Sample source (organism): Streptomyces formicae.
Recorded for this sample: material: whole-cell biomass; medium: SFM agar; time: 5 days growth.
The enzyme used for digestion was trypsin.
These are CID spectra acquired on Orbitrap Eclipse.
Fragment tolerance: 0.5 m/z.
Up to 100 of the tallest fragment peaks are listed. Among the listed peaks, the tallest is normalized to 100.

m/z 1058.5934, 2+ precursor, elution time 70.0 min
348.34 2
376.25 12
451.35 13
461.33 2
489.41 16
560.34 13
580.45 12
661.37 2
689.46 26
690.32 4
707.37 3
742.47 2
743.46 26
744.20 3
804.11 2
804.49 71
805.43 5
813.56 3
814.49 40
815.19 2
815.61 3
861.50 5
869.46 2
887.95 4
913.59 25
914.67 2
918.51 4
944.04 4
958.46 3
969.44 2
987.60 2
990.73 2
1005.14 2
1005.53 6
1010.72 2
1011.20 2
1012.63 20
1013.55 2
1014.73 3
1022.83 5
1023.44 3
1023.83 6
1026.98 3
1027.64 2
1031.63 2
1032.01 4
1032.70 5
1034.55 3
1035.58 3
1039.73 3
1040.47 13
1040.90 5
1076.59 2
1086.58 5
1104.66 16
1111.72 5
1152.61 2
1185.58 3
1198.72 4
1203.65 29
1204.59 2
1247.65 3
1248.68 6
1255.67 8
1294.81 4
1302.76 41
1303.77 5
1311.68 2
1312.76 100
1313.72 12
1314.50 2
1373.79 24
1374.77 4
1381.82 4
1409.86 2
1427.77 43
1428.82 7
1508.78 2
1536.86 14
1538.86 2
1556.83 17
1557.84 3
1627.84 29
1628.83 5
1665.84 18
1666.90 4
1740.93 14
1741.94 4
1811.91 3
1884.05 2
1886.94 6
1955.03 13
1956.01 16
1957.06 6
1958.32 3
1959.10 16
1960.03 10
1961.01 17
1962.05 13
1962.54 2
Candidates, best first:
- [TMTpro]-AIAEN[Deamidated]GGSVVVAYEK[TMTpro], confident, 99%
Matched intensity: 76%; Backbone bonds with an ion: 14 of 14; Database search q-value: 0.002; Source protein: Secreted subtilisin-like protease (KY5_1731, A0A291Q4X0); Residues: 72-86; Protein's organism: Streptomyces formicae
What each peak is:
  451.35 y1 +K[TMTpro]
  580.45 y2 +E
  743.46 y3 +Y
  814.49 y4 +A
  913.59 y5 +V
  1012.63 y6 +V
  1111.72 y7 +V
  1198.72 y8 +S
  1255.67 y9 +G
  1312.76 y10 +G
  1427.77 y11 +N[Deamidated]
  1556.83 y12 +E
  1627.84 y13 +A
  1740.93 y14 +I
  376.25 b1 +[TMTpro]-A
  489.41 b2 +I
  560.34 b3 +A
  689.46 b4 +E
  804.49 b5 +N[Deamidated]
  861.50 b6 +G
  918.51 b7 +G
  1005.53 b8 +S
  1104.66 b9 +V
  1203.65 b10 +V
  1302.76 b11 +V
  1373.79 b12 +A
  1536.86 b13 +Y
  1665.84 b14 +E
  1294.81 y10-H2O
  1409.86 y11-H2O
  1538.86 y12-H2O
  987.60 b8-H2O
  1086.58 b9-H2O
  1185.58 b10-H2O
  348.34 a1
  461.33 a2
  661.37 a4
  1076.59 a9
  690.32 b4 13C
  805.43 b5 13C
  914.67 y5 13C
  1013.55 y6 13C
  1204.59 b10 13C
  1303.77 b11 13C
  1313.72 y10 13C
  1374.77 b12 13C
  1428.82 y11 13C
  1557.84 y12 13C
  1628.83 y13 13C
  1666.90 b14 13C
  1741.94 y14 13C